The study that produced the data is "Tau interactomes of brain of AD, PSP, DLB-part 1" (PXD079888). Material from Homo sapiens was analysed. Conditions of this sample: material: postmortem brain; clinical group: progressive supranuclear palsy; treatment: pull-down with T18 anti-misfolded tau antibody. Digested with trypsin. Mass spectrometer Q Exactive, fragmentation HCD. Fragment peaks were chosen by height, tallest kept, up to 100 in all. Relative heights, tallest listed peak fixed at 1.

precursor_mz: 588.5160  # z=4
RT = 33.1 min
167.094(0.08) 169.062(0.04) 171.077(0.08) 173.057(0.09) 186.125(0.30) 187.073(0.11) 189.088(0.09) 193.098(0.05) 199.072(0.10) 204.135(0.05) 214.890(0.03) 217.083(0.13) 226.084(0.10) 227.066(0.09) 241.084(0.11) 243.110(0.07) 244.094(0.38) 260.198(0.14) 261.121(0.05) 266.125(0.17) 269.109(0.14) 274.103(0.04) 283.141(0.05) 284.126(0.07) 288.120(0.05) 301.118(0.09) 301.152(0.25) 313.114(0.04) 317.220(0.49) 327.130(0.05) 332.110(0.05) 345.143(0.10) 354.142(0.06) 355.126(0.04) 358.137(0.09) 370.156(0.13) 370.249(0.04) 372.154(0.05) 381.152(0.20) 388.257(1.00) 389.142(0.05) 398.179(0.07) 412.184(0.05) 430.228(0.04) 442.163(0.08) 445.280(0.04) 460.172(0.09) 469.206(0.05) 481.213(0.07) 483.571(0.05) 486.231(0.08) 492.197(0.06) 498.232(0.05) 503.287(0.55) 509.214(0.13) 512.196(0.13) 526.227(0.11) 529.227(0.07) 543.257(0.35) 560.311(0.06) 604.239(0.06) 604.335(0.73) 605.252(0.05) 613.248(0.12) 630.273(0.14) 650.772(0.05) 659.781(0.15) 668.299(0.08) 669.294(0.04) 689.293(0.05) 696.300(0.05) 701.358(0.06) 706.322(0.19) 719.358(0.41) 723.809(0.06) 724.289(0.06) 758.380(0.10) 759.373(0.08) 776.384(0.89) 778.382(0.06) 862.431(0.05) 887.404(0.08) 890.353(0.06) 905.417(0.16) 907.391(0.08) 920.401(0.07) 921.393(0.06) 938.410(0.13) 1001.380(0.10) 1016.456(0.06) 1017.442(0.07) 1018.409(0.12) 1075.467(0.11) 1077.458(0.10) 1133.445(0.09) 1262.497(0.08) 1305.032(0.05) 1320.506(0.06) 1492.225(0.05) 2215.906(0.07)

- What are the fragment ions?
  internal EG-H2O (169.062), internal GD (173.057), b1 (186.125), internal EG (187.073), internal DT-CO (189.088), internal DT-H2O (199.072), internal DT (217.083), internal QGG (243.110), internal DQ (244.094), y2 (260.198), internal HQ (266.125), internal MH (269.109), internal GDT (274.103), b2-H2O (283.141), b2-NH3 (284.126), internal TDA (288.120), internal DQG (301.118), b2 (301.152), y3 (317.220), internal DTD (332.110), internal TDAG (345.143), internal DQGG (358.137), internal TMH (370.156), y4-H2O (370.249), internal QDQ (372.154), internal HQD (381.152), y4 (388.257), b3-NH3 (412.184), b4-NH3 (469.206), b4 (486.231), y5 (503.287), internal HQDQ (509.214), internal MHQD (512.196), b5-NH3 (526.227), b9-H2O(2+) (529.227), b5 (543.257), y6 (604.335), y12-NH3(2+) (630.273), b11-H2O(2+) (650.772), b11(2+) (659.781), b6-NH3 (689.293), y7-H2O (701.358), b6 (706.322), y7 (719.358), b12(2+) (723.809), y8-H2O (758.380), y8 (776.384), y9-H2O (887.404), y9 (905.417), b8-H2O (920.401), b8-NH3 (921.393), b8 (938.410), y10-NH3 (1016.456), y19-NH3(2+) (1017.442), b9 (1075.467)

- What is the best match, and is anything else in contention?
  [Carbamidomethyl]-KDQGGYTMHQDQEGDTDAGLK
Match confidence: 85%
Next best: K[Carbamidomethyl]DQGGYTMHQDQEGDTDAGLK (5%)
These differ only in where the modification sits.

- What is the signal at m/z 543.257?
  m/z 543.257 is b5: the first 5 residues (KDQGG), charge 1+.